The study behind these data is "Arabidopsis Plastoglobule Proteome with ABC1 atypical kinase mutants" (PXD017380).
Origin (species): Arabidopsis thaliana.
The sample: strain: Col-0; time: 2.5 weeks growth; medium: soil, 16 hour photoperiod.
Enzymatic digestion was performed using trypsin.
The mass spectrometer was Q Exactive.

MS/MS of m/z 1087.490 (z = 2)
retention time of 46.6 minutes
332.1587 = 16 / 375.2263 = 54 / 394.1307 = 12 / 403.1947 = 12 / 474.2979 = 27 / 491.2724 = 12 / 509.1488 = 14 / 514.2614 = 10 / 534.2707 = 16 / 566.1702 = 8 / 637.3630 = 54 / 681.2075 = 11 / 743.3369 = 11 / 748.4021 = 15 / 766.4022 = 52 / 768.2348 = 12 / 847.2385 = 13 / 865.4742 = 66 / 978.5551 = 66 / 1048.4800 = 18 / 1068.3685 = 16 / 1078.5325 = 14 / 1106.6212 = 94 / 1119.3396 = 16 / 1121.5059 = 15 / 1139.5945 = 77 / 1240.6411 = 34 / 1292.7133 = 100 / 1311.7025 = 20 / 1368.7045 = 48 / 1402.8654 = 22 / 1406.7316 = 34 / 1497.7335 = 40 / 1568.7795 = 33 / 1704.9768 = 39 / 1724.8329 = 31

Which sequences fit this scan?
GDYDDDSNWQIVEYVLDK
Match confidence: very high, 99%
Other candidates: none in contention

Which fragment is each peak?
y3 (375.23) | internal-DYD (394.13) | y4 (474.30) | b5 (566.17) | y5 (637.36) | b6 (681.21) | y6-H2O (748.40) | y6 (766.40) | b7 (768.23) | y7 (865.47) | y8 (978.56) | b9 (1068.37) | y9 (1106.62) | y10 (1292.71) | y11 (1406.73)

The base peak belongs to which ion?
The peak at m/z 1292.7133 belongs to y10, i.e. the last 10 residues (WQIVEYVLDK), charge 1+.

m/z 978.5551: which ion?
m/z 978.5551: y8, the last 8 residues (IVEYVLDK), charge 1+.